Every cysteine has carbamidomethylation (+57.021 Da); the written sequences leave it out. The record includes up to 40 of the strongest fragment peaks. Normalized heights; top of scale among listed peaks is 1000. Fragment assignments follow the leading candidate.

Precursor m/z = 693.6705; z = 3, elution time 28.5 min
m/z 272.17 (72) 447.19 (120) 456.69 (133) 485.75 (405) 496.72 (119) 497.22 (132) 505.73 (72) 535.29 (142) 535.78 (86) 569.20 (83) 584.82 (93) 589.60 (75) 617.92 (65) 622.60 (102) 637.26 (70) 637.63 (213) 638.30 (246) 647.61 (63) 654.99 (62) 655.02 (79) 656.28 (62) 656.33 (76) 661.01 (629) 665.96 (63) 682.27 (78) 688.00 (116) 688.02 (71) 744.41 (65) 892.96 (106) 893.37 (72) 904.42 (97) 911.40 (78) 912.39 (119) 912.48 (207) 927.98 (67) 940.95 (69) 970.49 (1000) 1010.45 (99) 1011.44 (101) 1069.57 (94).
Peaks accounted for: 447.19 (y7-H2O++) | 485.75 (b9++) | 496.72 (y8-H2O++) | 497.22 (y8-NH3++) | 505.73 (y8++) | 535.29 (b10++) | 584.82 (b11++) | 661.01 (precursor-H3PO4+++) | 688.00 (precursor-NH3+++) | 893.37 (y7-H2O+) | 912.48 (y8-H3PO4+) | 970.49 (b9+) | 1010.45 (y8+) | 1011.44 (y8+ 13C) | 1069.57 (b10+)
Match: AVPAQEVKM[Oxidation]VVPEDQS[Phospho]KK
ID confidence: tentative, 60%
Precursor neutral mass: 2077.990 Da

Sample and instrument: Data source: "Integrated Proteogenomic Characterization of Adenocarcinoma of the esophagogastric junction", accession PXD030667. Species sampled: Homo sapiens. Digestion was done with trypsin. For these measurements the instrument was autoflex.